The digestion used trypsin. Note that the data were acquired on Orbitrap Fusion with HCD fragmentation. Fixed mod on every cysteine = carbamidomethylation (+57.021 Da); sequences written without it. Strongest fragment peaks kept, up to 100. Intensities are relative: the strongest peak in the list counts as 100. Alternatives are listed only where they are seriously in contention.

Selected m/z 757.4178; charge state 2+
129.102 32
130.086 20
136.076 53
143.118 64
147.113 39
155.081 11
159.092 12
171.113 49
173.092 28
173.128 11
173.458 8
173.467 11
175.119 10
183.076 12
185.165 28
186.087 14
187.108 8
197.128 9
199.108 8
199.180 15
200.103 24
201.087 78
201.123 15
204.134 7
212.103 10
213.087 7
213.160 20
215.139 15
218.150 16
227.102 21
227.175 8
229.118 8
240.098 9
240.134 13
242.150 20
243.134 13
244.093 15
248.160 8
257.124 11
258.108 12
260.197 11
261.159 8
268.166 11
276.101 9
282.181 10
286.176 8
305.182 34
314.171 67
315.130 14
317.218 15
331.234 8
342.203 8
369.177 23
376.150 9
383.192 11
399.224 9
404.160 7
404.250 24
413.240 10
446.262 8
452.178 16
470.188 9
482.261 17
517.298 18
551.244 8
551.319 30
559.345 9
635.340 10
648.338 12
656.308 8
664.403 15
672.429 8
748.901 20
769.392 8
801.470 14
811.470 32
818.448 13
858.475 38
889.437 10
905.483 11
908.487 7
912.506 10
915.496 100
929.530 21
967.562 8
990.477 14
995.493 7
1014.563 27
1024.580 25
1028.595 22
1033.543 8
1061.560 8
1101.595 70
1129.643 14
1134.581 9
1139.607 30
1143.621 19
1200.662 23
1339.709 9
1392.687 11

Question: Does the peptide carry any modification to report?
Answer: Nope.

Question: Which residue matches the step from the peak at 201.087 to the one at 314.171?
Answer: The residue matching the gap of 113.084 is leucine or isoleucine (L/I), residue mass 113.084.

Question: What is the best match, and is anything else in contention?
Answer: AEIVSVGPLMGEAIK (confidence 99%)

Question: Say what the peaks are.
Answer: y1-H2O = 129.10, y1-NH3 = 130.09, y1 = 147.11, a2 = 173.09, b2-H2O = 183.08, b2 = 201.09, int GEA-H2O = 240.10, int GEA = 258.11, y2 = 260.20, int GPL = 268.17, a3 = 286.18, b3 = 314.17, y3 = 331.23, int EIV = 342.20, b4 = 413.24, b5-H2O = 482.26, y5 = 517.30, y6 = 648.34, p-NH3²⁺ = 748.90, y8 = 858.48, y9 = 915.50, y10 = 1014.56, y11 = 1101.60, y12 = 1200.66

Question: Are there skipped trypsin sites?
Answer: None present.

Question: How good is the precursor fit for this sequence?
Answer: Calc. m/z 757.4184, error -0.7 ppm.

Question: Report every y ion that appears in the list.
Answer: y1, y2, y3, y5, y6, y8, y9, y10, y11 and y12.